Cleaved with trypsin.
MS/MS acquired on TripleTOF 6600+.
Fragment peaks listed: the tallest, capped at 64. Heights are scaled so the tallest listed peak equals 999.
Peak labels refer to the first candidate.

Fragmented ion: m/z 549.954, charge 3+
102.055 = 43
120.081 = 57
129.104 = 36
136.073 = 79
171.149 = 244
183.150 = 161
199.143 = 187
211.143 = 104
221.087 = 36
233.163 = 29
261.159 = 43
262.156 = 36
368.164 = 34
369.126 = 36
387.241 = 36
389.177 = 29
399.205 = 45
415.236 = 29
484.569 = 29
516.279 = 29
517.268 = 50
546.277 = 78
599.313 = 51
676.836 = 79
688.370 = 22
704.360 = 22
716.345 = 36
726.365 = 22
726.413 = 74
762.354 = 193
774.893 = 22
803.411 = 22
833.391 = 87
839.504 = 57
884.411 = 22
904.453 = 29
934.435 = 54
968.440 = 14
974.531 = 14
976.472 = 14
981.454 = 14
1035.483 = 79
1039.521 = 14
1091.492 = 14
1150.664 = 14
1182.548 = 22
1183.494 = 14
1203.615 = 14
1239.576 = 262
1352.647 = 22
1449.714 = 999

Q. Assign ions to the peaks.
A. {"y2": 262.156, "y3": 399.205, "y4": 546.277, "y6": 762.354, "y7": 833.391, "y8": 934.435, "y9": 1035.483, "y10": 1182.548, "y11": 1239.576, "y12": 1352.647, "y12++": 676.836, "y13": 1449.714, "y14++": 774.893, "b2": 199.143, "y13-H2O++": 716.345, "a2": 171.149, "int(PL-CO)": 183.150, "int(PL)": 211.143, "int(PLGF)": 415.236, "int(PLGFT)": 516.279, "imm(E)": 102.055, "imm(F)": 120.081}

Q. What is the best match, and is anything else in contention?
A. VVPLGFTTASEFHSR, probability 99%

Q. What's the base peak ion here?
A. The peak at m/z 1449.714 is the ion y13, which here means the last 13 residues (PLGFTTASEFHSR), charge 1+.

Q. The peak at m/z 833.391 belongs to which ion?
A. Peak m/z 833.391 -> y7: the last 7 residues (ASEFHSR), charge 1+.